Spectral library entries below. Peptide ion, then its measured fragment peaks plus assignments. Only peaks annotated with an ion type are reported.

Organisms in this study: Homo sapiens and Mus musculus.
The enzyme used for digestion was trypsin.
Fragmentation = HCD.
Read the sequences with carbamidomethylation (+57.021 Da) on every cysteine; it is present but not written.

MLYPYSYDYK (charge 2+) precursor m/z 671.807
<peaks>
104.053 14.7 [immonium M]
129.103 27.8 [y1-H2O]
130.087 8.7 [y1-NH3]
136.076 93.9 [immonium Y]
147.113 19.0 [y1]
217.137 100.0 [a2]
233.128 14.4 [internal YP-CO]
245.132 54.5 [b2]
261.124 12.1 [internal YP]
310.176 21.4 [y2]
425.204 6.7 [y3]
468.209 9.0 [y7^2+]
626.245 17.7 [internal PYSYD]
675.297 12.1 [y5]
838.362 11.7 [y6]
935.415 44.9 [y7]
1098.487 13.7 [y8]
</peaks>
Confidence: 99%

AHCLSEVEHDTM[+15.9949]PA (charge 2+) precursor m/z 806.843
<peaks>
110.072 13.5 [immonium H]
181.109 18.3 [a2]
187.108 53.3 [y2]
209.104 100.0 [b2]
334.143 6.0 [y3]
369.134 31.9 [b3]
482.222 7.7 [b4]
631.265 4.1 [b11-H2O^2+]
640.272 6.4 [b11^2+]
687.274 4.5 [y6]
698.294 5.2 [b6]
704.787 5.4 [b12-H2O^2+]
713.791 3.3 [b12^2+]
714.289 4.0 [b12^2+ isotope]
797.360 5.8 [b7]
926.399 5.3 [b8]
1067.458 3.3 [y10-CH4SO]
1131.459 5.0 [y10]
1178.489 3.9 [b10]
1340.572 6.1 [y12-CH4SO]
1404.574 4.7 [y12]
1426.584 4.5 [b12]
</peaks>
Confidence: 99%

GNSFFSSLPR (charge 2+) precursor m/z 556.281
<peaks>
120.081 84.9 [immonium F]
172.072 43.6 [b2]
175.120 25.9 [y1]
241.093 29.3 [b3-H2O]
255.145 24.2 [y2-NH3]
259.104 26.0 [b3]
272.171 34.5 [y2]
472.288 21.3 [y4]
559.320 81.3 [y5]
706.389 100.0 [y6]
853.461 27.5 [y7]
940.494 29.8 [y8]
</peaks>
Confidence: 99%